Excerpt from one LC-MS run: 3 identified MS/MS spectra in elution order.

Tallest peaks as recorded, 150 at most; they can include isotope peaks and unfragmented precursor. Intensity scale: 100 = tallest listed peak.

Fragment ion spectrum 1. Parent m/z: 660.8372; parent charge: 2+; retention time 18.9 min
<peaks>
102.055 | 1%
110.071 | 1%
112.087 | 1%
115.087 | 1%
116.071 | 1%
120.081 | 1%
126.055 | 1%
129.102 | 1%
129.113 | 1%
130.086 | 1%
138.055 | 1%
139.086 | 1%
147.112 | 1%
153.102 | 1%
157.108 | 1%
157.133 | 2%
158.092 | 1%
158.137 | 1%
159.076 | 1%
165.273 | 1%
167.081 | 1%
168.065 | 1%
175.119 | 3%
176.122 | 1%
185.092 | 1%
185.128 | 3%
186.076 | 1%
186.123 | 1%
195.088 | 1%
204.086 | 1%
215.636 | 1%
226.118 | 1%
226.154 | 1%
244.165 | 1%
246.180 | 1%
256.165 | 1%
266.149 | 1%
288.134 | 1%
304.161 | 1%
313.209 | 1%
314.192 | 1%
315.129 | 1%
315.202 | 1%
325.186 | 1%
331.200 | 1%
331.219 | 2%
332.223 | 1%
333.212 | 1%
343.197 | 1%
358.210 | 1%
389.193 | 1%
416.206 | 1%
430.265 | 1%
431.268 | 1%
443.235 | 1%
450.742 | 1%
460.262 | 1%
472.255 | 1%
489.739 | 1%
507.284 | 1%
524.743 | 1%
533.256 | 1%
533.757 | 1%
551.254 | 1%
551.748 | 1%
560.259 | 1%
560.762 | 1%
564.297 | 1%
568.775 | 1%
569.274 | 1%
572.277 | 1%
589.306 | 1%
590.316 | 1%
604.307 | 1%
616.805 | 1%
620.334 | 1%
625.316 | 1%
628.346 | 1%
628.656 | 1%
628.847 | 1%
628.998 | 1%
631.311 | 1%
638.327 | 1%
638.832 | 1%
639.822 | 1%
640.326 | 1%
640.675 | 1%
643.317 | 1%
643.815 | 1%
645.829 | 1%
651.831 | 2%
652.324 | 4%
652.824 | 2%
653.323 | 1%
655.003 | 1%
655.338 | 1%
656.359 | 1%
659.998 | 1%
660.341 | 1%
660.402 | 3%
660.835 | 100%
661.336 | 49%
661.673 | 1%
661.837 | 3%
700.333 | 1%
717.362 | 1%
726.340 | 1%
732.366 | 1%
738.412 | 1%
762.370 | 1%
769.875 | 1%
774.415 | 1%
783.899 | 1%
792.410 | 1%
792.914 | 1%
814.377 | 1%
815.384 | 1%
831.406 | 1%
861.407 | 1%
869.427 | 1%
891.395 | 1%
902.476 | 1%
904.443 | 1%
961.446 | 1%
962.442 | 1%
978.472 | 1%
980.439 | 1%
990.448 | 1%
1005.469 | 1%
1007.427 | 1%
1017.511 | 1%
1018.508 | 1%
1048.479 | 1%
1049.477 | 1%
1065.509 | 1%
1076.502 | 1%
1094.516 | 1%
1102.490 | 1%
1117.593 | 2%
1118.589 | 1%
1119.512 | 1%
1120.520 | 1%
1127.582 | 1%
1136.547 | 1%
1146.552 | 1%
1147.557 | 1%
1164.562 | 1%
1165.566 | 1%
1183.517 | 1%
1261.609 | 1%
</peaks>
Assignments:
y_1 +R: 175.119
y_2 +R: 331.219
y_3 +E: 460.262
y_4 +E: 589.306
y_5 +Q: 717.362
y_6 +N: 831.406
y_6²⁺: 416.206
y_7 +F: 978.472
y_7²⁺: 489.739
y_8 +S: 1065.509
y_8²⁺: 533.256
y_9 +A: 1136.547
y_9²⁺: 568.775
y_10²⁺ +L: 625.316
b_2 +AL: 185.128
b_3 +A: 256.165
b_4 +S: 343.197
b_6 +FN: 604.307
b_7 +Q: 732.366
b_8 +E: 861.407
b_9 +E: 990.448
b_10 +R: 1146.552
y_1-H2O: 157.108
y_1-NH3: 158.092
y_2-H2O: 313.209
y_2-NH3: 314.192
y_3-NH3: 443.235
y_4-NH3: 572.277
y_5-NH3: 700.333
y_6-NH3: 814.377
y_7-NH3: 961.446
y_8-NH3: 1048.479
y_8-NH3²⁺: 524.743
y_9-NH3: 1119.512
y_9-NH3²⁺: 560.259
y_10-NH3²⁺: 616.805
b_4-H2O: 325.186
b_5-H2O: 472.255
a_2: 157.133
a_4: 315.202
precursor-H2O²⁺: 651.831
precursor-NH3²⁺: 652.324
precursor²⁺: 660.835
internal AS: 159.076
E immonium: 102.055
R-NH3 immonium: 112.087
F immonium: 120.081
R immonium: 129.113
a_2+i: 158.137
y_1+i: 176.122
y_2+i: 332.223
y_8²⁺+i: 533.757
y_9-NH3²⁺+i: 560.762
y_9²⁺+i: 569.274
precursor-NH3²⁺+i: 652.824
precursor-NH3²⁺+2i: 653.323
precursor²⁺+i: 661.336
precursor²⁺+2i: 661.837
y_6-NH3+i: 815.384
y_7-NH3+i: 962.442
y_8-NH3+i: 1049.477
y_9-NH3+i: 1120.520
b_10+i: 1147.557
Rank 1: ALASFNQEERR
Reliability: 0.99
Other candidates: none
Molecular formula: C55H89N19O19

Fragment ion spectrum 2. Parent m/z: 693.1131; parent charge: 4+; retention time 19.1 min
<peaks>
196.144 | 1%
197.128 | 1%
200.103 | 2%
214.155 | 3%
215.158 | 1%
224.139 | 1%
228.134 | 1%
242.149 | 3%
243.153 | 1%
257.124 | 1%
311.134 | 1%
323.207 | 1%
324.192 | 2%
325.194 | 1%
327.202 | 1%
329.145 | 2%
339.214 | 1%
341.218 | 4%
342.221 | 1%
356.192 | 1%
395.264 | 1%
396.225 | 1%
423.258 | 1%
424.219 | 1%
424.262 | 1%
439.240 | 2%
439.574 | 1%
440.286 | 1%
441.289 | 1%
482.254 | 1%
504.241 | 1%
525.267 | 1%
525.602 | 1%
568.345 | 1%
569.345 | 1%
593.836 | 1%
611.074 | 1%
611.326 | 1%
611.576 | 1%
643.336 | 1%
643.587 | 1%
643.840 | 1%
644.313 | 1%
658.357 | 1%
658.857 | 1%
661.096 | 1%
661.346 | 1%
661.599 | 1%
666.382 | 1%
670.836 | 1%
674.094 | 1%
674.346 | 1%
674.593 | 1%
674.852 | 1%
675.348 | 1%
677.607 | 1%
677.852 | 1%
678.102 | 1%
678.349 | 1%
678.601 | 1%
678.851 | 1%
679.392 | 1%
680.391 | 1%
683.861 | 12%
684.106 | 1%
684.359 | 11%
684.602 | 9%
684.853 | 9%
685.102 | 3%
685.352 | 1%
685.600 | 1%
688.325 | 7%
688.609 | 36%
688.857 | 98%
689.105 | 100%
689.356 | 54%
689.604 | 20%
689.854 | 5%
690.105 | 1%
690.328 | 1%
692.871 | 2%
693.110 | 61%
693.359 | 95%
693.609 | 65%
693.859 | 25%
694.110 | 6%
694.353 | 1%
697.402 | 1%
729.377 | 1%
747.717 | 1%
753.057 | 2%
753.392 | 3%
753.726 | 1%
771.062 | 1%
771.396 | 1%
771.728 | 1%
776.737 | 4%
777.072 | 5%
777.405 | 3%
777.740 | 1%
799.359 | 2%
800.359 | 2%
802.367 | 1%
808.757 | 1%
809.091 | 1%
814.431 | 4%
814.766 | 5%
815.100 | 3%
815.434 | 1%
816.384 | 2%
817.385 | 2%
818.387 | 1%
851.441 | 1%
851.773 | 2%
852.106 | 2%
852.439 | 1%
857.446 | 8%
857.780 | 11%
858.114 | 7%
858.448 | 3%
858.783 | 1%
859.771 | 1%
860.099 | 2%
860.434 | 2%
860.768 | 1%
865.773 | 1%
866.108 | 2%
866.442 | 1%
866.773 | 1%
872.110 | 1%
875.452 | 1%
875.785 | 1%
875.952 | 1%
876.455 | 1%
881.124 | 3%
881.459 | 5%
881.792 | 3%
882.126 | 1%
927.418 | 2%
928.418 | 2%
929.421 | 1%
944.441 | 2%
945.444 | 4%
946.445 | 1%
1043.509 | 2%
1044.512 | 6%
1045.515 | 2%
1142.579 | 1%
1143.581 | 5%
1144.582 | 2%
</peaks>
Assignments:
y_9²⁺: 593.836
y_9³⁺: 396.225
y_10²⁺ +E: 658.357
y_10³⁺: 439.240
y_11³⁺ +E: 482.254
y_12³⁺ +E: 525.267
y_17³⁺: 729.377
y_18³⁺ +A: 753.057
y_19³⁺ +A: 776.737
y_20³⁺ +L: 814.431
y_20⁴⁺: 611.074
y_21³⁺ +E: 857.446
y_21⁴⁺: 643.336
y_22³⁺ +A: 881.124
y_22⁴⁺: 661.096
b_2 +QA: 200.103
b_3 +E: 329.145
b_22³⁺: 865.773
b_3-H2O: 311.134
b_4-H2O: 424.219
precursor-H2O⁴⁺: 688.609
precursor-NH3⁴⁺: 688.857
precursor⁴⁺: 693.110
y_10³⁺+i: 439.574
y_12³⁺+i: 525.602
y_20⁴⁺+i: 611.326
y_20⁴⁺+2i: 611.576
y_21⁴⁺+i: 643.587
y_21⁴⁺+2i: 643.840
y_10²⁺+i: 658.857
y_22⁴⁺+i: 661.346
y_22⁴⁺+2i: 661.599
precursor-NH3⁴⁺+i: 689.105
precursor-NH3⁴⁺+2i: 689.356
precursor-NH3⁴⁺+3i: 689.604
precursor⁴⁺+i: 693.359
precursor⁴⁺+2i: 693.609
precursor⁴⁺+3i: 693.859
y_18³⁺+i: 753.392
y_18³⁺+2i: 753.726
y_19³⁺+i: 777.072
y_19³⁺+2i: 777.405
y_19³⁺+3i: 777.740
y_20³⁺+i: 814.766
y_20³⁺+2i: 815.100
y_20³⁺+3i: 815.434
y_21³⁺+i: 857.780
y_21³⁺+2i: 858.114
y_21³⁺+3i: 858.448
b_22³⁺+i: 866.108
b_22³⁺+2i: 866.442
b_22³⁺+3i: 866.773
y_22³⁺+i: 881.459
y_22³⁺+2i: 881.792
y_22³⁺+3i: 882.126
Rank 1: QAELAAQKAREEEERAKREELER
Reliability: 0.90
Other candidates: none
Molecular formula: C113H193N39O42 | From protein: Arginine and glutamate-rich protein 1 (ARGLU1, Q9NWB6) | Position in protein: 181-203

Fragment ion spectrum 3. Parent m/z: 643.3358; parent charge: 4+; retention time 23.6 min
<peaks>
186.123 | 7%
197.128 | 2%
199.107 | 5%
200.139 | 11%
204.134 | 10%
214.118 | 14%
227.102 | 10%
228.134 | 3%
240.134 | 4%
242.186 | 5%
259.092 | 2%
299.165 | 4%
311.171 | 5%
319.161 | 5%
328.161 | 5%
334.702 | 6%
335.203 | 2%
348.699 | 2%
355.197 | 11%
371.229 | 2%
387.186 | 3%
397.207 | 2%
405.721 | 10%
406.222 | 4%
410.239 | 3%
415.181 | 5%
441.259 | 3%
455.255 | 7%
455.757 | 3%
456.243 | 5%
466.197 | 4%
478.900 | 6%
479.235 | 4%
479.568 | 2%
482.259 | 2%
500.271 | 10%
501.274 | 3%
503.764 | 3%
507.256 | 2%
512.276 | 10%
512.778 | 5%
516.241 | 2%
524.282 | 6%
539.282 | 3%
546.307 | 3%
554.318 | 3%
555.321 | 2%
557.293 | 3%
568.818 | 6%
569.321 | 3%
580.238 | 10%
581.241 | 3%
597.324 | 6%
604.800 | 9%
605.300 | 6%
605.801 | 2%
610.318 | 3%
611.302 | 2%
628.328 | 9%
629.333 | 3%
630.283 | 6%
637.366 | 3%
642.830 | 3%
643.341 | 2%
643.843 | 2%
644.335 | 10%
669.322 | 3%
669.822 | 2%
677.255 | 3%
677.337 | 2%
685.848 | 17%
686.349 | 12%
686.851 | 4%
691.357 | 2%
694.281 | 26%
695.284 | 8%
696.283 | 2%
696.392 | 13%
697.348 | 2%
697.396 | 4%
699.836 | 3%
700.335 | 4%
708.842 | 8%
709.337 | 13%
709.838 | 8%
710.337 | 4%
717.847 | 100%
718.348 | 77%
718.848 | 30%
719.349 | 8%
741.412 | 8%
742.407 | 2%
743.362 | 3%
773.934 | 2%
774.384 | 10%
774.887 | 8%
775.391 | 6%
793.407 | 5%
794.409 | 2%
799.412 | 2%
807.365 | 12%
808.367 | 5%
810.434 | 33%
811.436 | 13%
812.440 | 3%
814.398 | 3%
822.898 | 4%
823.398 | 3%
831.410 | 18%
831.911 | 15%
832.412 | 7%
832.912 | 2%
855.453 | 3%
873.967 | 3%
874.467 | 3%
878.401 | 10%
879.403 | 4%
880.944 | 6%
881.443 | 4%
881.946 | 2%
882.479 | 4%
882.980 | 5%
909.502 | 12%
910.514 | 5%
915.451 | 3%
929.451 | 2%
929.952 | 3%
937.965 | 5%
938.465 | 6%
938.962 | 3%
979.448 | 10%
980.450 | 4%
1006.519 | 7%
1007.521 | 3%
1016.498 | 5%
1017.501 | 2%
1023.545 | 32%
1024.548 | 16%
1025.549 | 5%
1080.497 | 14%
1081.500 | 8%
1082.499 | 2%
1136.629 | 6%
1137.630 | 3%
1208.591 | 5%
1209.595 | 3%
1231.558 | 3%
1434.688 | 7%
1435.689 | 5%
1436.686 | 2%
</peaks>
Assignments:
y_2 +GK: 204.134
y_3 +D: 319.161
y_4 +M(ox): 466.197
y_5 +N: 580.238
y_6 +N: 694.281
y_7 +L: 807.365
y_8 +A: 878.401
y_9 +T: 979.448
y_10 +T: 1080.497
y_11 +K: 1208.591
y_11²⁺: 604.800
y_12²⁺ +E: 669.322
y_13 +P: 1434.688
y_13²⁺: 717.847
y_13³⁺: 478.900
y_14²⁺ +I: 774.384
y_15²⁺ +N: 831.410
y_16²⁺ +V: 880.944
y_17²⁺ +N: 937.965
b_2 +IK: 242.186
b_3 +E: 371.229
b_4 +E: 500.271
b_5 +P: 597.324
b_5²⁺: 299.165
b_6 +V: 696.392
b_6²⁺: 348.699
b_7 +N: 810.434
b_7²⁺: 405.721
b_8 +V: 909.502
b_8²⁺: 455.255
b_9 +N: 1023.545
b_9²⁺: 512.276
b_10 +I: 1136.629
b_10²⁺: 568.818
b_16²⁺: 882.479
y_2-H2O: 186.123
y_5-CH4SO: 516.241
y_6-CH4SO: 630.283
y_6-NH3: 677.255
y_7-CH4SO: 743.362
y_8-CH4SO: 814.398
y_9-CH4SO: 915.451
y_10-CH4SO: 1016.498
y_13-CH4SO²⁺: 685.848
y_13-H2O²⁺: 708.842
y_13-NH3²⁺: 709.337
y_15-CH4SO²⁺: 799.412
y_15-NH3²⁺: 822.898
y_17-NH3²⁺: 929.451
b_4-H2O: 482.259
b_7-NH3: 793.407
b_7-NH3²⁺: 397.207
b_9-NH3: 1006.519
b_9-NH3²⁺: 503.764
b_16-NH3²⁺: 873.967
internal PV: 197.128
internal EP-CO: 199.107
internal NI-CO: 200.139
internal VN: 214.118
internal EP: 227.102
internal NI: 228.134
internal EE: 259.092
internal PVN: 311.171
internal NVN: 328.161
internal PEK: 355.197
internal KEE: 387.186
internal PVNV: 410.239
internal PEKT: 456.243
internal PVNVN: 524.282
internal PEKTT: 557.293
internal PEKTTA: 628.328
internal PVNVNI: 637.366
b_7²⁺+i: 406.222
b_8²⁺+i: 455.757
y_13³⁺+i: 479.235
y_13³⁺+2i: 479.568
b_4+i: 501.274
b_9²⁺+i: 512.778
b_10²⁺+i: 569.321
y_5+i: 581.241
y_11²⁺+i: 605.300
y_11²⁺+2i: 605.801
internal PEKTTA+i: 629.333
y_12²⁺+i: 669.822
y_13-CH4SO²⁺+i: 686.349
y_13-CH4SO²⁺+2i: 686.851
y_6+i: 695.284
y_6+2i: 696.283
b_6+i: 697.396
y_13-NH3²⁺+i: 709.838
y_13-NH3²⁺+2i: 710.337
y_13²⁺+i: 718.348
y_13²⁺+2i: 718.848
y_13²⁺+3i: 719.349
y_14²⁺+i: 774.887
y_14²⁺+2i: 775.391
b_7-NH3+i: 794.409
y_7+i: 808.367
b_7+i: 811.436
b_7+2i: 812.440
y_15-NH3²⁺+i: 823.398
y_15²⁺+i: 831.911
y_15²⁺+2i: 832.412
y_15²⁺+3i: 832.912
b_16-NH3²⁺+i: 874.467
y_8+i: 879.403
y_16²⁺+i: 881.443
y_16²⁺+2i: 881.946
b_16²⁺+i: 882.980
y_17-NH3²⁺+i: 929.952
y_17²⁺+i: 938.465
y_17²⁺+2i: 938.962
y_9+i: 980.450
b_9-NH3+i: 1007.521
y_10-CH4SO+i: 1017.501
b_9+i: 1024.548
b_9+2i: 1025.549
y_10+i: 1081.500
y_10+2i: 1082.499
b_10+i: 1137.630
y_11+i: 1209.595
y_13+i: 1435.689
y_13+2i: 1436.686
Rank 1: IKEEPVNVNIPEKTTALNNM(ox)DGK
Reliability: 0.99
Other candidates: none
Molecular formula: C109H184N30O39S | From protein: Lysine-specific demethylase RSBN1L (RSBN1L, Q6PCB5) | Position in protein: 762-784

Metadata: The sample is from Homo sapiens. Recorded for this sample: strain: HEK293T; material: cells. Protein cleavage by trypsin. Frag. method: HCD.